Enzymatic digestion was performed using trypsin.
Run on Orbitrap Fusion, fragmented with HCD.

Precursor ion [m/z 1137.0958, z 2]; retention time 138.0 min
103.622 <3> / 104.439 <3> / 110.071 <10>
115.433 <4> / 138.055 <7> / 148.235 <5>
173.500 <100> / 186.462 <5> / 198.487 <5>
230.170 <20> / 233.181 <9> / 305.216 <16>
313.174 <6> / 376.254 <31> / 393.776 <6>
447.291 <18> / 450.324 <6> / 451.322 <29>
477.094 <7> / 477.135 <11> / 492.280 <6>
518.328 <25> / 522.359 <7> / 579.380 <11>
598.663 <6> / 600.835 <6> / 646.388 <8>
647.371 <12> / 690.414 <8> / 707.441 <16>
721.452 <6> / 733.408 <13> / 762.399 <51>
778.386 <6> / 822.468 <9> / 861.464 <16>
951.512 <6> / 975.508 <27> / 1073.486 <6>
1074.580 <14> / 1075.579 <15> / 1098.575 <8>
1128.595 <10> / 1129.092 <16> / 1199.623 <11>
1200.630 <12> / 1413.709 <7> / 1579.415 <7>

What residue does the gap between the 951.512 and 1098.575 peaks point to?
A difference of 147.063 is observed; it matches phenylalanine (F), residue mass 147.068.

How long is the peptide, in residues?
The peptide is 15 residues long.

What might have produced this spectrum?
[TMTpro]-AAAEDVNVTFEDQQK[TMTpro]
Posterior probability: 0.99
Competing matches: none in contention

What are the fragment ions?
b5 = 762.40 | b1 = 376.25 | y1 = 451.32 | b7 = 975.51 | b3 = 518.33 | b2 = 447.29 | b6 = 861.46 | y3 = 707.44 | precursor-NH3++ 13C = 1129.09 | whole tag = 305.22 | b8 13C = 1075.58 | b8 = 1074.58 | b4 = 647.37 | y7 13C = 1200.63 | y2 = 579.38 | y7 = 1199.62 | precursor-NH3++ = 1128.60 | y4 = 822.47 | y3-NH3 = 690.41 | y6 = 1098.58 | y5 = 951.51

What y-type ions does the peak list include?
y1, y2, y3, y4, y5, y6 and y7.

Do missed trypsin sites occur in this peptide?
Zero missed sites.